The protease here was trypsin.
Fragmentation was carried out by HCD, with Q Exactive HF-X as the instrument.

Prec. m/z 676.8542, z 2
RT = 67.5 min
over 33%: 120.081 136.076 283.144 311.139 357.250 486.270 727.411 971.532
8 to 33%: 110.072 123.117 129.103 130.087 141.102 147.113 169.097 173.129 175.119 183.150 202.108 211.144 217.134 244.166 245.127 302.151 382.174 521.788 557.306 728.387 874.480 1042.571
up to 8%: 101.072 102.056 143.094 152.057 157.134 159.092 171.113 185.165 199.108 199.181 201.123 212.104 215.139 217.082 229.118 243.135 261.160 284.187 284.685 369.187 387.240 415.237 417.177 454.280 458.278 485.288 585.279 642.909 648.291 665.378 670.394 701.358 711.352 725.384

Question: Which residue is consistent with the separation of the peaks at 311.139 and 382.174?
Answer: A residue mass of 71.037, that of alanine (A), matches the observed gap of 71.035.

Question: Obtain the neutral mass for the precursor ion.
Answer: Taking the proton mass 1.00728 off the m/z and then multiplying by 2 gives 1351.694 Da.

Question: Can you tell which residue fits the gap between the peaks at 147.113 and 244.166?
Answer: Taking the difference yields 97.053, in agreement with proline (P), residue mass 97.053.

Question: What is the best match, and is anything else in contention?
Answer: YFAPFGIAGNAPK (confidence 99%)

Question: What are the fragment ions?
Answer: 120.081 imm(F), 129.103 y1-H2O, 130.087 y1-NH3, 136.076 imm(Y), 141.102 internal AP-CO, 147.113 y1, 169.097 internal AP, 171.113 internal GI, 217.134 internal PF-CO, 244.166 y2, 245.127 internal PF, 283.144 a2, 302.151 internal PFG, 311.139 b2, 382.174 b3, 415.237 internal PFGI, 486.270 y5, 521.788 y11++, 557.306 y6, 670.394 y7, 727.411 y8, 874.480 y9, 971.532 y10, 1042.571 y11

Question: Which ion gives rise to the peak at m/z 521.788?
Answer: The annotation at m/z 521.788 is y11++, which stands for the last 11 residues (APFGIAGNAPK), charge 2+.

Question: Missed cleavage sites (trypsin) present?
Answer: Count: 0.

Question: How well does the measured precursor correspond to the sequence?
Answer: The m/z calculates to 676.8535, so the error is +1.0 ppm.